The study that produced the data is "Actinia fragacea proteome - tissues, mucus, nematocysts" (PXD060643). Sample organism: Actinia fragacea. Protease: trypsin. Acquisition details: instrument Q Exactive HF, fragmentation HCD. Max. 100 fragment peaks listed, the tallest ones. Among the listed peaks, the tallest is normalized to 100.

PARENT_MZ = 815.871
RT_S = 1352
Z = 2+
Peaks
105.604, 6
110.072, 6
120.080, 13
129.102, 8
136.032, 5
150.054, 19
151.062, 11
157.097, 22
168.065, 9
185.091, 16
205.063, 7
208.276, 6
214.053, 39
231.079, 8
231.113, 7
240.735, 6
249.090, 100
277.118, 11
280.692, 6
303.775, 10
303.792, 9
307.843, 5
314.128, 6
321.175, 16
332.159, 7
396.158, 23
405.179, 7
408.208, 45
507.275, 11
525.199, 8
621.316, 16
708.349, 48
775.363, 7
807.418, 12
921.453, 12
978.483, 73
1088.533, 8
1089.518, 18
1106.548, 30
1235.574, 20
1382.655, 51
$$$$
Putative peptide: TM(ox)FEQGNVSNVSSSK
Assignment confidence: confident, 99%
Next best: nothing close
Elemental formula: C66H107N19O27S
Calculated mass: 1629.7305 Da
Residues the ladder does not order: T1-M2, S13-K15
What each peak is: 321.175 y3 | 408.208 y4 | 507.275 y5 | 621.316 y6 | 708.349 y7 | 807.418 y8 | 921.453 y9 | 978.483 y10 | 1106.548 y11 | 1235.574 y12 | 1382.655 y13 | 249.090 b2 | 396.158 b3 | 525.199 b4 | 129.102 y1-H2O | 1088.533 y11-H2O | 1089.518 y11-NH3 | 185.091 b2-CH4SO | 231.079 b2-H2O | 332.159 b3-CH4SO | 277.118 internal-FE | 120.080 imm F